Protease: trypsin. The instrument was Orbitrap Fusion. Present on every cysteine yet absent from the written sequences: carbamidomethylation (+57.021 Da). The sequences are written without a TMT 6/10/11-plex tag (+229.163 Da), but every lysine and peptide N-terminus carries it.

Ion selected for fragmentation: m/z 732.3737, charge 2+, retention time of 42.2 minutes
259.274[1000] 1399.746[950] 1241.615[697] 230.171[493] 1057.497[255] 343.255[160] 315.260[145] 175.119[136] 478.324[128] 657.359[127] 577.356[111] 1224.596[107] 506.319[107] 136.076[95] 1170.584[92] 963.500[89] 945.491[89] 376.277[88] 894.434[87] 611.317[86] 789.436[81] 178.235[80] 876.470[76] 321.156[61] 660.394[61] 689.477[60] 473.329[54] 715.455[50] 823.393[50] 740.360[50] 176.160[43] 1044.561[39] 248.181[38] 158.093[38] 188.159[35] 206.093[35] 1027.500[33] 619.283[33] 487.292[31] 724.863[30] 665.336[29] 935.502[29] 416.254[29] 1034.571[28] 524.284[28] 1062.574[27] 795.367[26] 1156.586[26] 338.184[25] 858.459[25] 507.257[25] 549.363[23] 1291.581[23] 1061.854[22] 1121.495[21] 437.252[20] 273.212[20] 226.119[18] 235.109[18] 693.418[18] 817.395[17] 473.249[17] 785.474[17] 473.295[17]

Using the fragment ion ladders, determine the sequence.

The precursor, m/z 732.3737 with charge state 2+, has neutral mass 1462.733 Da.

Take water plus a proton (19.018) as the start and read the y series from the C-terminus:
y1 175.119: +156.101 = R
y2 338.184: +163.065 = Y
y3 437.252: +99.068 = V
y4 524.284: +87.032 = S
y5 611.317: +87.033 = S
y6 740.360: +129.043 = E
y? 1121.495: +381.135 = an open gap
The whole peptide (MH+) lies 342.25 above the last y ion, matching L/I with the terminal +229.16

From the N-terminus, the b series, with one proton (1.007) as its origin:
b1 343.255: +342.248 = L/I with the terminal +229.16
b2 506.319: +163.064 = Y
b3 577.356: +71.037 = A
b? 1027.500: +450.144 = an open gap
Final b -> MH+ less water: 418.23 = an open gap

Between the cleavages of b 577.356 and y 740.360, by the precursor mass: 147.03 = M(+15.99)

The matched peptide is LYAM[+15.9949]ESSVYR, calculated mass 1462.733 Da. These steps cannot tell L from I.

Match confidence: 99%
Fragment annotation: Imm-Y (136.08); y1-NH3+ (158.09); y1+ (175.12); tag ion (230.17); a1+ (315.26); y2-NH3+ (321.16); y2+ (338.18); b1+ (343.26); y3+ (437.25); a2+ (478.32); b2+ (506.32); y4-NH3+ (507.26); y4+ (524.28); a3+ (549.36); b3+ (577.36); y5+ (611.32); b4-CH4SO+ (660.39); y6+ (740.36); b5-CH4SO+ (789.44); y7-CH4SO+ (823.39); b6-CH4SO+ (876.47); y8-CH4SO+ (894.43); b7-CH4SO+ (963.50); b7+ (1027.50); y9-CH4SO+ (1057.50); b8-CH4SO+ (1062.57); y9+ (1121.50)